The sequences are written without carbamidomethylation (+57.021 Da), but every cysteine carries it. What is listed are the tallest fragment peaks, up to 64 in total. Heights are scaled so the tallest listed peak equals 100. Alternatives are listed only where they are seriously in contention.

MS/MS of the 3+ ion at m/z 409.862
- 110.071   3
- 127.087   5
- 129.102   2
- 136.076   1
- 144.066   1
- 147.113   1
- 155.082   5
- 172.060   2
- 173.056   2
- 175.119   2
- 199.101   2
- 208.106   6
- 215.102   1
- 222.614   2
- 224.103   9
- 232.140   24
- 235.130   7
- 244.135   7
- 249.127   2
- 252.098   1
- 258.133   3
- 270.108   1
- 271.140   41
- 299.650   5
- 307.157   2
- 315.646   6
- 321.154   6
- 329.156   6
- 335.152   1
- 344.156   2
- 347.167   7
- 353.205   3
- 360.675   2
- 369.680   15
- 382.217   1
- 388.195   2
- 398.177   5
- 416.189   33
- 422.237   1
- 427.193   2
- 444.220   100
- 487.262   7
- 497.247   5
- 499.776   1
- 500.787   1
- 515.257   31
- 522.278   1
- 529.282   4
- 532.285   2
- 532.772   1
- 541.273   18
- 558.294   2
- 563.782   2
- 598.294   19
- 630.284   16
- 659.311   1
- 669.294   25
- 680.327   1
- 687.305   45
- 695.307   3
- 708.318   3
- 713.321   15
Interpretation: RGDSVDGPPDGR
Confidence: confident
Could also be: n/a
Formula: C48H78N18O20
Monoisotopic mass: 1226.5640 Da
Matched intensity: 83%
Precursor neutral mass: 1226.564 Da
Fragment ions: y1 +R = 175.119; y2 +G = 232.140; y3 +D = 347.167; y4 +P = 444.220; y4^2+ = 222.614; y5 +P = 541.273; y5^2+ = 271.140; y6 +G = 598.294; y6^2+ = 299.650; y7 +D = 713.321; b3 +RGD = 329.156; b4 +S = 416.189; b5 +V = 515.257; b5^2+ = 258.133; b6 +D = 630.284; b6^2+ = 315.646; b7 +G = 687.305; b7^2+ = 344.156; y4-NH3 = 427.193; y7-H2O = 695.307; b4-H2O = 398.177; b5-H2O = 497.247; b5-H2O^2+ = 249.127; b7-H2O = 669.294; b7-H2O^2+ = 335.152; a4 = 388.195; a5 = 487.262; a7 = 659.311; internal GP-CO = 127.087; internal GP = 155.082; internal GD = 173.056; internal VD = 215.102; internal DGP = 270.108

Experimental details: Conditions of this sample: run type: standard. The fragments were produced by HCD. No biological sample was used; the peptides were synthesised.